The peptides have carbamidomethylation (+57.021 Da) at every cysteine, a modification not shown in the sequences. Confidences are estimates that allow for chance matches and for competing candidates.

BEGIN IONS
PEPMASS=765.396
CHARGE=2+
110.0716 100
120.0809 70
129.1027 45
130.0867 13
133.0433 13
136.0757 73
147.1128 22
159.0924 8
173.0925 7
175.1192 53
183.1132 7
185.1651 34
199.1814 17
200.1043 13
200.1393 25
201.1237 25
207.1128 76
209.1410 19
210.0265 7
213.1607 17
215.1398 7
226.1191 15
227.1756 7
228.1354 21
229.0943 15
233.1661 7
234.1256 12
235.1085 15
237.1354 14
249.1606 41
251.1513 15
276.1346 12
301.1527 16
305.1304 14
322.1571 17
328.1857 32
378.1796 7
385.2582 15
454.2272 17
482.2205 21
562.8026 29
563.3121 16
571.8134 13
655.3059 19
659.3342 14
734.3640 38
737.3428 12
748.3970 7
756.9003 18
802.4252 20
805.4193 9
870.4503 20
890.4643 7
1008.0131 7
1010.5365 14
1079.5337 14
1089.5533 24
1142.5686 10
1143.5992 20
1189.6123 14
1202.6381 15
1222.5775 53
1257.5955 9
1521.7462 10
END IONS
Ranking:
- FLGAMGLDVHTNVR 0.60
Observed mass: 1528.777 Da
Fragment annotation:
  110.0716 immonium H
  120.0809 immonium F
  175.1192 y(1)
  233.1661 a(2)
  1010.5365 y(9)
  1142.5686 b(11)

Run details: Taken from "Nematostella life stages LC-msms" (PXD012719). Organism(s): Nematostella vectensis. Cleavage enzyme: trypsin. MS instrument: Q Exactive. Multiply charged fragments may be listed at their singly charged m/z, since the data were charge-deconvoluted.